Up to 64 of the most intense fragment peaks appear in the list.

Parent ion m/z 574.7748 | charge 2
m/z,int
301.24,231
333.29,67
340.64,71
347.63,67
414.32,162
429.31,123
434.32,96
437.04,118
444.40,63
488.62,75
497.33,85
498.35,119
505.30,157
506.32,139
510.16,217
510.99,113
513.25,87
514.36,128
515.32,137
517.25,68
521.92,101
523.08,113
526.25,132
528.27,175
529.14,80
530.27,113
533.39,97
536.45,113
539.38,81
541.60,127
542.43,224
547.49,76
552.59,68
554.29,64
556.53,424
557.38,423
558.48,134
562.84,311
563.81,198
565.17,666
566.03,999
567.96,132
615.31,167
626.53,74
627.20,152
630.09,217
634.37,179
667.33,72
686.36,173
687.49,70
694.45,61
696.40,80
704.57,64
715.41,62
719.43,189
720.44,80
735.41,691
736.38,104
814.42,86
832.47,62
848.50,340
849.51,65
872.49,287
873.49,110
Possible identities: {"DGQITEATDAK": "near certain"}
Mods: none
Calculated monoisotopic mass: 1147.5357 Da
Intensity explained: 33%
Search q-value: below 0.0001
Neutral mass: 1147.535 Da
Order not shown by the fragments: G2-Q3, D9-K11
Ion assignments: 566.03 precursor-H2O 2+ | 735.41 y_7 | 848.50 y_8 | 301.24 b_3 | 634.37 y_6 | 414.32 b_4 | 505.30 y_5 | 515.32 b_5 | 736.38 y_7 M+1 | 434.32 y_4 | 497.33 b_5-H2O | 517.25 y_10 2+ | 333.29 y_3 | 849.51 y_8 M+1 | 715.41 b_7

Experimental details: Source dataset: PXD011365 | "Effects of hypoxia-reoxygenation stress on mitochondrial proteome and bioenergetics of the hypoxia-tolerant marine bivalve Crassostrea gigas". Material from Magallana gigas was analysed. Proteolysis was carried out with trypsin. Fragment tolerance: 0.5 m/z.